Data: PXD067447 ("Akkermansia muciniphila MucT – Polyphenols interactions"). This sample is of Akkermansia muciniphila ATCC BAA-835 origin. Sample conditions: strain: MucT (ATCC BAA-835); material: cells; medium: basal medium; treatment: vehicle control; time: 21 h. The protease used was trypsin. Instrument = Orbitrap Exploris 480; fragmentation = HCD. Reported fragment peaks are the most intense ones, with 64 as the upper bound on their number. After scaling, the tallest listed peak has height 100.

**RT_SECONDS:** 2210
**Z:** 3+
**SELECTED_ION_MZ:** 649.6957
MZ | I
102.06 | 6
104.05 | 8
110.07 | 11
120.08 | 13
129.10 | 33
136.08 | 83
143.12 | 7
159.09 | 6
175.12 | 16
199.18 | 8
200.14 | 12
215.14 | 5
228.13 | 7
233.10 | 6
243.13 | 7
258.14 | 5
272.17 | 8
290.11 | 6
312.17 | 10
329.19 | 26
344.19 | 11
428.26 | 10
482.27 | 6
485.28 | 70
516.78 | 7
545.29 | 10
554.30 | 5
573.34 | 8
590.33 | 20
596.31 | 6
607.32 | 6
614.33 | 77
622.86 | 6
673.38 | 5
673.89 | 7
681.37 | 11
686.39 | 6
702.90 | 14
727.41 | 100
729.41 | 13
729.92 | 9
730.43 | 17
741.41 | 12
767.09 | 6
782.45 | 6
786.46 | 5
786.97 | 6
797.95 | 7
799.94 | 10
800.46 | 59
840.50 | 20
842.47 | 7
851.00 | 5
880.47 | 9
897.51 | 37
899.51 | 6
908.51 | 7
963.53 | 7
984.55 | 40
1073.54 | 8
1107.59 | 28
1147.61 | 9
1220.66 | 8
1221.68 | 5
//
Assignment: NLKFSPLYSGIIEGVGPR, 0.99
PTMs: none
Molecular formula: C90H143N23O25
Monoisotopic mass: 1946.0625 Da
Bond coverage: 14 of 17
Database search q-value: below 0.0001
Protein match: tRNA uridine 5-carboxymethylaminomethyl modification enzyme MnmG (mnmG, B2UQB0)
Protein positions: 281-298
Observed mass: 1946.065 Da
Residues the ladder does not order: N1-L2, K3-S5
Peak assignments:
- 102.06: imm(E)
- 120.08: imm(F)
- 136.08: imm(Y)
- 175.12: y1
- 200.14: a2
- 215.14: internal IE-CO
- 228.13: b2
- 243.13: internal IE
- 258.14: internal SGI
- 272.17: y2
- 312.17: y3-NH3
- 329.19: y3
- 344.19: b6++
- 428.26: y4
- 482.27: b8++
- 485.28: y5
- 516.78: b9-H2O++
- 545.29: b10-H2O++
- 590.33: b5
- 596.31: y6-H2O
- 614.33: y6
- 727.41: y7
- 782.45: b7-H2O
- 800.46: b7
- 840.50: y8
- 897.51: y9
- 963.53: b8
- 984.55: y10
- 1107.59: b10
- 1147.61: y11
- 1220.66: b11